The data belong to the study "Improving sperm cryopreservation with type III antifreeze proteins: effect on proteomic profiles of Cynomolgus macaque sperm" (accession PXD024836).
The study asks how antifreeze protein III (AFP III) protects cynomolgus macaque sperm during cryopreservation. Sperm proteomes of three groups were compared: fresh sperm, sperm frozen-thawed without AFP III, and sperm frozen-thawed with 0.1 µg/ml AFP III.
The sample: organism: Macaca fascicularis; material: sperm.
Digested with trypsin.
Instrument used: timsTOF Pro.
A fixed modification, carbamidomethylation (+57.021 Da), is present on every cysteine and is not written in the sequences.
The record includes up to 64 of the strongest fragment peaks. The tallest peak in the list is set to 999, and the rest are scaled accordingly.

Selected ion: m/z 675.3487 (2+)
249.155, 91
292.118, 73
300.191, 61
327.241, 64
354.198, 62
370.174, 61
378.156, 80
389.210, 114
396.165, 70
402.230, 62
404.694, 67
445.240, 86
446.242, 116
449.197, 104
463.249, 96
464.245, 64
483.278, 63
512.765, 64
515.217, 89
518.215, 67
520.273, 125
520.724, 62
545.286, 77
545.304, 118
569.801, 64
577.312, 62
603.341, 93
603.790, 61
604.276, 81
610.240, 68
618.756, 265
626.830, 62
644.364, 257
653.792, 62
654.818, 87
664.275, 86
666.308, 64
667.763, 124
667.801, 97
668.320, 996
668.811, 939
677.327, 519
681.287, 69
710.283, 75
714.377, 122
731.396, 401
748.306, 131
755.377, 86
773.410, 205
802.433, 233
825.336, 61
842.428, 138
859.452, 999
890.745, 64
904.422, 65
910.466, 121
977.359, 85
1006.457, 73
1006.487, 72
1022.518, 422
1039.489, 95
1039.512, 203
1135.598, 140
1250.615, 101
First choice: VDLYGAQTIVDR
Reliability: secure, 99%
Alternative assignments: -
PTMs: none
Theoretical neutral mass: 1348.6987 Da
Precursor mass error: -11.7 ppm
Cleavages seen: 8 of 11
Specificity: one end was not made by the enzyme
Residues the ladder does not order: T8-I9, V10-R12
Annotated peaks: 389.21 [y3+], 603.34 [y5+], 731.40 [y6+], 802.43 [y7+], 859.45 [y8+], 1022.52 [y9+], 1135.60 [y10+], 1250.62 [y11+], 714.38 [y6-NH3+], 842.43 [y8-NH3+], 300.19 [a3+], 449.20 [int. DLYG]